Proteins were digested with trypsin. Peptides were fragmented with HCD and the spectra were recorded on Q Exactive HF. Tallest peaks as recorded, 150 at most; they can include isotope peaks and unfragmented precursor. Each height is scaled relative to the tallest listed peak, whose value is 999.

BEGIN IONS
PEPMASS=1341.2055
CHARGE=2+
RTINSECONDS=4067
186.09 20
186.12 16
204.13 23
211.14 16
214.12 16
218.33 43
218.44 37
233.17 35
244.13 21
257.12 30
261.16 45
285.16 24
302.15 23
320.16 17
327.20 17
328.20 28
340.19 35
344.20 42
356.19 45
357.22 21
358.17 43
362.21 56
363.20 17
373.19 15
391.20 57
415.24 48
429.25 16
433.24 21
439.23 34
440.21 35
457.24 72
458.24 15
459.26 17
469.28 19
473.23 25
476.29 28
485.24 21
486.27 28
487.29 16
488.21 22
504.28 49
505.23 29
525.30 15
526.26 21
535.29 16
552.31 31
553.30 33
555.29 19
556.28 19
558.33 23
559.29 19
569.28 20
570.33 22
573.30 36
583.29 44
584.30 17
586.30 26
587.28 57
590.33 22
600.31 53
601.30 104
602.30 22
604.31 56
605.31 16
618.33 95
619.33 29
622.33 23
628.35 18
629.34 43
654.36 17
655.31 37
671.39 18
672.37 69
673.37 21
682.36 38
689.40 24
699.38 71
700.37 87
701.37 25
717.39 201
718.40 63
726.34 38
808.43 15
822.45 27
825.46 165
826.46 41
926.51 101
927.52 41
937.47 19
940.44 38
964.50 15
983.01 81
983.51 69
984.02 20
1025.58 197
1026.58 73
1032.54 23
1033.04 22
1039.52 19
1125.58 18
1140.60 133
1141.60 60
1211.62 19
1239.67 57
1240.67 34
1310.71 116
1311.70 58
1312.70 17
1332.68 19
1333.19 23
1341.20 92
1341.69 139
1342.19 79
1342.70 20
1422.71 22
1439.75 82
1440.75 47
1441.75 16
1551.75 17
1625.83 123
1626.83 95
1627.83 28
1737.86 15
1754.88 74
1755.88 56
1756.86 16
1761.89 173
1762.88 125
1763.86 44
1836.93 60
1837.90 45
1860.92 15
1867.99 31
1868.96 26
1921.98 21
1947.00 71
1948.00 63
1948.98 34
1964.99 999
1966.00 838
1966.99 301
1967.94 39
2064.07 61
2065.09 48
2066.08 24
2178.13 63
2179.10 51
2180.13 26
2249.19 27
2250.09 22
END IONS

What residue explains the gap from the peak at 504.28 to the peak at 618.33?
The gap is 114.05, which matches asparagine (N), residue mass 114.04.

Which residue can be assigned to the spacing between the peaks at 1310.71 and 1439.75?
The gap equals 129.04 and corresponds to glutamate (E), which has a residue mass of 129.04.

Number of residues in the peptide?
25 residues.

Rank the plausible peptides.
- IFTAANVPIEWEAVDVTPVRGPDGK, probability 0.99

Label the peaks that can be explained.
y2 +GK (204.13), y5 +GPD (473.23), y6 +R (629.34), y8 +PV (825.46), y9 +T (926.51), y10 +V (1025.58), y11 +D (1140.60), y12 +V (1239.67), y13 +A (1310.71), y14 +E (1439.75), y15 +W (1625.83), y16 +E (1754.88), y18 +PI (1964.99), y18++ (983.01), y19 +V (2064.07), y19++ (1032.54), y20 +N (2178.13), b2 +IF (261.16), b3 +T (362.21), b4 +A (433.24), b5 +A (504.28), b6 +N (618.33), b7 +V (717.39), y2-H2O (186.12), y8-NH3 (808.43), y14-NH3 (1422.71), y18-H2O (1947.00), b3-H2O (344.20), b4-H2O (415.24), b5-H2O (486.27), b6-H2O (600.31), b6-NH3 (601.30), b7-H2O (699.38), b7-NH3 (700.37), a2 (233.17), a5 (476.29), a6 (590.33), a7 (689.40), prec-NH3++ (1332.68), prec++ (1341.20), internal AN (186.09), internal PI (211.14), internal NV (214.12), internal TAA (244.13), internal AAN (257.12), internal ANV (285.16), internal FTA-H2O (302.15), internal FTA (320.16), internal AANV (356.19), internal TAAN (358.17), internal FTAA (391.20), internal PIEWE (655.31), internal PIEWEA (726.34), b6-NH3 iso1 (602.30), b6 iso1 (619.33), b7-NH3 iso1 (701.37), b7 iso1 (718.40), y8 iso1 (826.46), y9 iso1 (927.52), y18++ iso1 (983.51), y18++ iso2 (984.02), y10 iso1 (1026.58), y19++ iso1 (1033.04), y11 iso1 (1141.60), y12 iso1 (1240.67), y13 iso1 (1311.70), y13 iso2 (1312.70), prec-NH3++ iso1 (1333.19), prec++ iso1 (1341.69), prec++ iso2 (1342.19), prec++ iso3 (1342.70), y14 iso1 (1440.75), y14 iso2 (1441.75), y15 iso1 (1626.83), y15 iso2 (1627.83), y16 iso1 (1755.88), y18-H2O iso1 (1948.00), y18-H2O iso2 (1948.98), y18 iso1 (1966.00), y18 iso2 (1966.99), y19 iso1 (2065.09), y19 iso2 (2066.08)

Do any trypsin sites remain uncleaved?
1: after R20.

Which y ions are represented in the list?
y2, y5, y6, y8, y9, y10, y11, y12, y13, y14, y15, y16, y18, y19 and y20.